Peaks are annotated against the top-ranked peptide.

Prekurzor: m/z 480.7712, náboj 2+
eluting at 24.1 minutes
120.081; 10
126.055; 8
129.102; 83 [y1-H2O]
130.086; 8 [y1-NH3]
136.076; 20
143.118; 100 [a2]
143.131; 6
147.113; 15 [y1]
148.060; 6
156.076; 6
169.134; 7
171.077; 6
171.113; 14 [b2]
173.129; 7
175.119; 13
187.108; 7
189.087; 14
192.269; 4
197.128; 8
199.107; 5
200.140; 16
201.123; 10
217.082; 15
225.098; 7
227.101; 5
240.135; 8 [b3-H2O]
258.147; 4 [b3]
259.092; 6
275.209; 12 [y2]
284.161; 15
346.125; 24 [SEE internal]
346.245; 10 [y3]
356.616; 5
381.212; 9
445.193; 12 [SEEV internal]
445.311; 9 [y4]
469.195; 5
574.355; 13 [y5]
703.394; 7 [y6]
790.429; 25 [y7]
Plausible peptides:
1. GISEEVAKK (confident, 99%)
Mods: none
Formula: C41H73N11O15
Matched intensity: 61%
Bond coverage: 7 of 8
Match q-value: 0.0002

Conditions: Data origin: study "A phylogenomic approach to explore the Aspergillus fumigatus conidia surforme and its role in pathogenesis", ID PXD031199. Sample details: material: conidial surface peptides (trypsin shaving); medium: potato dextrose agar. enzyme=trypsin. For these measurements the instrument was Q Exactive HF.